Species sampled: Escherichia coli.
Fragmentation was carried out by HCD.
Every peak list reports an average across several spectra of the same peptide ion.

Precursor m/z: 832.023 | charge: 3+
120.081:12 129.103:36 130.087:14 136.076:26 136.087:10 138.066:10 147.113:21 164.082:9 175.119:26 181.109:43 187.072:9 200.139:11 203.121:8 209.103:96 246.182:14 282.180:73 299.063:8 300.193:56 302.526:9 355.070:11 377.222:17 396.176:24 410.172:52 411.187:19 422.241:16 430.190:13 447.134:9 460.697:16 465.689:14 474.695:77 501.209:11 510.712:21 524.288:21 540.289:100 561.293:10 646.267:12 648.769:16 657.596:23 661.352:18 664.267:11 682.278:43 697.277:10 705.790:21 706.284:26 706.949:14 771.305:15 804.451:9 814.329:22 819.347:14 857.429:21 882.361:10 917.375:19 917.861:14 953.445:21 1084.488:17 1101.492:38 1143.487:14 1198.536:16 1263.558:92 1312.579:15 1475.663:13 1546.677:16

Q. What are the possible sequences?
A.
1. HATENEHEAYNNMYEHFMVK [confident]

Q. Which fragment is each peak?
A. 120.081 imm F, 129.103 y1-H2O, 130.087 y1-NH3, 136.076 imm Y, 147.113 y1, 181.109 a2, 209.103 b2, 246.182 y2, 377.222 y3, 410.172 b7++, 465.689 b8-H2O++, 474.695 b8++, 501.209 b9-H2O++, 524.288 y4, 648.769 b11++, 661.352 y5, 664.267 b6-H2O, 682.278 b6, 697.277 b12-NH3++, 705.790 b12++, 706.284 b12++ isotope, 771.305 b13++, 819.347 b7, 917.375 b15++, 953.445 y7, 1084.488 y8, 1143.487 y18++, 1198.536 y9, 1312.579 y10, 1475.663 y11, 1546.677 y12